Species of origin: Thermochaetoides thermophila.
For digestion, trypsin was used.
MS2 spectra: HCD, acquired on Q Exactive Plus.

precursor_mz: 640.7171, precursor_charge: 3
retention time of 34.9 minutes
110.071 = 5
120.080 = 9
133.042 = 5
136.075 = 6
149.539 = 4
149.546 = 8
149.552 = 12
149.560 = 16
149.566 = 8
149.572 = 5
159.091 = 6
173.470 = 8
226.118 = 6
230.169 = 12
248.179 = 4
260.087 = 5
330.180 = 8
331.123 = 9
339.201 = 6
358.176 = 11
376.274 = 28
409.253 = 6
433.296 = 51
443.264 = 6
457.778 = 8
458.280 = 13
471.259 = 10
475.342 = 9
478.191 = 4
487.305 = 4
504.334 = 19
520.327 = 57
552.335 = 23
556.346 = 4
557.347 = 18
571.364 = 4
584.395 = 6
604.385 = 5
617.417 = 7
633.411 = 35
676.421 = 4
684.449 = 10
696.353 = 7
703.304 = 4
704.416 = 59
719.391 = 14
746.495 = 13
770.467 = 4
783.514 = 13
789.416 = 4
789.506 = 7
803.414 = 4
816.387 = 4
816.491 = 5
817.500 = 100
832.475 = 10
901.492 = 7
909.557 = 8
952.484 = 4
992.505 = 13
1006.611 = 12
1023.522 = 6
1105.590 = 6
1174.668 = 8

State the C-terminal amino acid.
Lysine [K].

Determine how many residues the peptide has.
It contains 13 residues.

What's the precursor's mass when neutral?
The calculation (m/z − 1.00728) × 3 returns 1919.129 Da.

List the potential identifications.
(tmt)-VEVFLPPYLLSGK(tmt) (prob. 90%)

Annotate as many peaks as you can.
Imm-F 120.08, Imm-Y 136.08, cleaved tag 230.17, int(PPY) 358.18, y1 376.27, y2 433.30, b2 458.28, int(LPPY) 471.26, y3 520.33, y8^2+ 552.34, b3 557.35, y4 633.41, a4 676.42, b4 704.42, y5 746.50, a5 789.51, b5 817.50, y6 909.56, y7 1006.61, b8 1174.67

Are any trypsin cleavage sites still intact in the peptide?
None present.

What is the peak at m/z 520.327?
At m/z 520.327 the ion is y3, which denotes the last 3 residues (SGK), charge 1+.

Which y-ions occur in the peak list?
y1, y2, y3, y4, y5, y6, y7 and y8.

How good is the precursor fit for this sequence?
Referenced to the computed m/z of 640.7252, the error is -12.6 ppm.